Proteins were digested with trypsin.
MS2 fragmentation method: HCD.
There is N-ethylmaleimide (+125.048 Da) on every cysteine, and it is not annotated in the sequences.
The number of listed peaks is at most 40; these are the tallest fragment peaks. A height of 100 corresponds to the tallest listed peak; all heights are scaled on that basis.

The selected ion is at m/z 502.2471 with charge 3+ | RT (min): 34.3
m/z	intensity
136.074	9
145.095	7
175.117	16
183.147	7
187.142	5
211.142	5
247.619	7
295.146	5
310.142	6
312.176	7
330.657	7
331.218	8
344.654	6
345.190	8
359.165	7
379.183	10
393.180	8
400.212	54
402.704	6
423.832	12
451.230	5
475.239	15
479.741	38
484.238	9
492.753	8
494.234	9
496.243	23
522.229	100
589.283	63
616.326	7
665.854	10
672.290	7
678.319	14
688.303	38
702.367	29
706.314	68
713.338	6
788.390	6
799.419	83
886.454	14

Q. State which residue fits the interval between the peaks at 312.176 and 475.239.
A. The interval measures 163.063 and matches tyrosine (Y), residue mass 163.063.

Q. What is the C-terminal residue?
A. Arginine, written R.

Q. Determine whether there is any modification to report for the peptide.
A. No reportable modification.

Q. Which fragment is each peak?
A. y1 175.117, y2 312.176, y3 475.239, y4 589.283, y4++ 295.146, y5 702.367, y6 799.419, y6++ 400.212, y7 886.454, b3 359.165, b4 522.229, b5++ 310.142, b6 706.314, b6-H2O 688.303, b6-H2O++ 344.654, b7-H2O++ 393.180, a4 494.234, a6 678.319, parent-H2O+++ 496.243, PL-CO internal 183.147, PL internal 211.142, imm Y 136.074

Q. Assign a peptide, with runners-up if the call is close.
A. RDSYPSPLNYHR
Confidence in the match: almost certain, 99%
Not ruled out: none found

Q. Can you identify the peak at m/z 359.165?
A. The annotation at m/z 359.165 is b3, which stands for the first 3 residues (RDS), charge 1+.

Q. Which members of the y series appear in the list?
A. y1, y2, y3, y4, y5, y6 and y7.

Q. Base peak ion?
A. You are looking at b4 at m/z 522.229, which corresponds to the first 4 residues (RDSY), charge 1+.